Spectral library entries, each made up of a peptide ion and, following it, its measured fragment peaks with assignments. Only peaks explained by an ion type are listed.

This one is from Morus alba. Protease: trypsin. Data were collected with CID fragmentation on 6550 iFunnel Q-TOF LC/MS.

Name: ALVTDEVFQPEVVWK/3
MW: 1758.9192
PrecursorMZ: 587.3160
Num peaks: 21
70.063 187 P immonium
72.080 308 V immonium
74.059 178 T immonium
84.043 118 E-H2O immonium
86.095 502 L/I immonium
120.079 840 F immonium
147.111 308 y1+
157.133 860 a2+
185.126 567 b2+
284.200 108 b3+
333.193 172 y2+
370.209 268 y6-H2O++
379.218 500 y6++
445.192 386 internal-VTDE
629.313 182 b6+
710.366 104 b7-H2O+
728.379 124 b7+
757.423 999 y6+
868.445 126 y7-NH3+
885.493 117 y7+
1032.549 216 y8+
Reliability: 98%